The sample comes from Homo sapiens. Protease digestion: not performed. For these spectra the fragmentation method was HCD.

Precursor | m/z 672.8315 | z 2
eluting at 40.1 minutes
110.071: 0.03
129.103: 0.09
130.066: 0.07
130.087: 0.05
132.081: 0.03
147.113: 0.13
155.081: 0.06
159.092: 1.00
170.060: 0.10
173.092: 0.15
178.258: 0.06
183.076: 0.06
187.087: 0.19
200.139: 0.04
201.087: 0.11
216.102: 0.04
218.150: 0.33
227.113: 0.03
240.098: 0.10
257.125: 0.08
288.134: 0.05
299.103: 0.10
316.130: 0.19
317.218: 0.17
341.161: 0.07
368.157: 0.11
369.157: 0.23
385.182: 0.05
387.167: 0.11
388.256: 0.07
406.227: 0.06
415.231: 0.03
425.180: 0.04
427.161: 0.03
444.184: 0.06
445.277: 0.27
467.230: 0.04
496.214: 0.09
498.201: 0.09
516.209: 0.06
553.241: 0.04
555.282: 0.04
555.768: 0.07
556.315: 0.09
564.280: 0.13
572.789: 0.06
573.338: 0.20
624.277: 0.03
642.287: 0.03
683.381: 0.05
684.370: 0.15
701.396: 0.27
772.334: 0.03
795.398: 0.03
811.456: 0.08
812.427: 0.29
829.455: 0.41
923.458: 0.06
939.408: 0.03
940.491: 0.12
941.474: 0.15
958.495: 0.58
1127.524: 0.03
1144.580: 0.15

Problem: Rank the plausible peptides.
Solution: EAWEQQQGAVAK (very strong)

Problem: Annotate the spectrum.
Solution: 147.113 -> y1 +K, 218.150 -> y2 +A, 317.218 -> y3 +V, 388.256 -> y4 +A, 445.277 -> y5 +G, 573.338 -> y6 +Q, 701.396 -> y7 +Q, 829.455 -> y8 +Q, 415.231 -> y8^2, 958.495 -> y9 +E, 1144.580 -> y10 +W, 572.789 -> y10^2, 201.087 -> b2 +EA, 387.167 -> b3 +W, 516.209 -> b4 +E, 772.334 -> b6 +QQ, 129.103 -> y1-H2O, 130.087 -> y1-NH3, 200.139 -> y2-H2O, 556.315 -> y6-NH3, 684.370 -> y7-NH3, 812.427 -> y8-NH3, 940.491 -> y9-H2O, 941.474 -> y9-NH3, 564.280 -> y10-NH3^2, 183.076 -> b2-H2O, 369.157 -> b3-H2O, 498.201 -> b4-H2O, 173.092 -> a2, 257.125 -> int(QQ), 288.134 -> int(WE-CO), 316.130 -> int(WE), 385.182 -> int(QQQ), 159.092 -> immonium W

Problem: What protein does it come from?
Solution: Nucleolar protein 9 (NOP9, Q86U38), residues 614 to 625.

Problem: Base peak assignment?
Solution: The signal at m/z 159.092 is annotated immonium W: the immonium ion of tryptophan.